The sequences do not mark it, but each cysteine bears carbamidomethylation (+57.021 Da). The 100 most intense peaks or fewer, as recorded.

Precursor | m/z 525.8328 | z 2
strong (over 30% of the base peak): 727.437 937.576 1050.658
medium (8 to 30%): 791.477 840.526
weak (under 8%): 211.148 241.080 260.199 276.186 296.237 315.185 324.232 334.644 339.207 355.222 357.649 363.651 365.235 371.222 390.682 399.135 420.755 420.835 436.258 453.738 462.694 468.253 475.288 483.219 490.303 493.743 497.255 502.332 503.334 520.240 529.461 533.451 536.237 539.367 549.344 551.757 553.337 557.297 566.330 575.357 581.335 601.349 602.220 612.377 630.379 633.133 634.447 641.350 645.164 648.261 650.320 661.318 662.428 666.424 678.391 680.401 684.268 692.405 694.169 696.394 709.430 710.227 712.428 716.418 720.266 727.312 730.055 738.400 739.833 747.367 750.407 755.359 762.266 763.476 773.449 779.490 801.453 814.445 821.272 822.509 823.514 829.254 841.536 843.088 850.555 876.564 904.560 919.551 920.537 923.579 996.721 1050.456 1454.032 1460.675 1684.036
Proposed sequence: LPLPQIELK (prob. 99%)
Formula: C50H87N11O13 | Calculated mass: 1049.6485 Da | Precursor error: +2.4 ppm | Matched intensity: 89% | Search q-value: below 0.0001 | Observed mass: 1049.651 Da | Order taken from the database: none
Fragment annotation:
b2 211.148
y2 260.199
a3 296.237
b3 324.232
internal-LPQ 339.207
y6-H2O^2+ 355.222
y3-H2O 371.222
y7^2+ 420.755
internal-PLPQ 436.258
y4 502.332
y4 isotope 503.334
b5 549.344
internal-PQIEL 581.335
y5-H2O 612.377
y5 630.379
b6 662.428
internal-PLPQIE 678.391
y6-H2O 709.430
y6 727.437
a7 763.476
b7-H2O 773.449
b7 791.477
y7-H2O 822.509
y7-H2O isotope 823.514
y7 840.526
y7 isotope 841.536
a8 876.564
b8 904.560
y8-H2O 919.551
y8-NH3 920.537
y8 937.576
p 1050.658

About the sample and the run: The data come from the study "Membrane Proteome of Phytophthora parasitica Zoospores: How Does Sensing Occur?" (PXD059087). Material from Phytophthora nicotianae was analysed. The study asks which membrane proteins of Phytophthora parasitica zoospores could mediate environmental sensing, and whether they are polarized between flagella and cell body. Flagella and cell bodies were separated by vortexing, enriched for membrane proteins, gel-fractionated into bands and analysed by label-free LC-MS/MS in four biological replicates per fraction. Recorded for this sample: material: zoospore flagella membrane fraction; time: zoospore stage; medium: V8 liquid medium, then 2% water agar for 7 days, zoospores released in water; extract: membrane-enriched (Mem-PER), SDS-PAGE gel band in-gel tryptic digest. Enzyme used for proteolysis: trypsin. The data come from timsTOF Pro.